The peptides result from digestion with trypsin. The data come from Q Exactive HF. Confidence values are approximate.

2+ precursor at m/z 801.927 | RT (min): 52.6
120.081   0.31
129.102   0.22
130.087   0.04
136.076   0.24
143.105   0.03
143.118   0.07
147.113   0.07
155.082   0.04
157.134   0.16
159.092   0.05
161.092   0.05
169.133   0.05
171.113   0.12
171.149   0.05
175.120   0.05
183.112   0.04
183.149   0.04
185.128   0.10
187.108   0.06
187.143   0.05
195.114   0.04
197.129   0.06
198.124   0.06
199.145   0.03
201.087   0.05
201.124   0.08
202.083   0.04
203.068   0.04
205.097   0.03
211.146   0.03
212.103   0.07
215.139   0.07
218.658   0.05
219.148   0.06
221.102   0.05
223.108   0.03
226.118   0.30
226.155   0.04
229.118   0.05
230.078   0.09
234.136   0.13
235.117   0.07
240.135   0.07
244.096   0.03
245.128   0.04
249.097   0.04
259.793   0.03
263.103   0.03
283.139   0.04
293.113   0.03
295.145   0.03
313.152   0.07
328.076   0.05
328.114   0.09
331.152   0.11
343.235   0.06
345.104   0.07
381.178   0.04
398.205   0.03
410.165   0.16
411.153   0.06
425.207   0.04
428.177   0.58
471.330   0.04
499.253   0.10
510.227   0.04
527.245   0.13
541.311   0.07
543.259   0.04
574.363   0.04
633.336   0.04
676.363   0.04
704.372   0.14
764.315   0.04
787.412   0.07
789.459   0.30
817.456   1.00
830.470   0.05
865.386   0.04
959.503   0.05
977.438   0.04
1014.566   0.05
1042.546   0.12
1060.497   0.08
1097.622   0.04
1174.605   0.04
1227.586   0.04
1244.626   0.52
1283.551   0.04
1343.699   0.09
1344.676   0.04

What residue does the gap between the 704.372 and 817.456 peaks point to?
Gap: 113.084 | Match: leucine or isoleucine (L/I) | Residue mass: 113.084

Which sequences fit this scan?
ALAERYLPQSDVVAA
Conf.: very high, 99%

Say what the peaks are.
immonium Y at 136.076 | a2 at 157.134 | y2 at 161.092 | b2 at 185.128 | PQS internal at 313.152 | PQSD internal at 428.177 | PQSDV internal at 527.245 | b5 at 541.311 | b6 at 704.372 | a7 at 789.459 | b7 at 817.456 | b11 at 1244.626 | b12 at 1343.699

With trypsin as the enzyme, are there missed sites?
n = 1; after R5.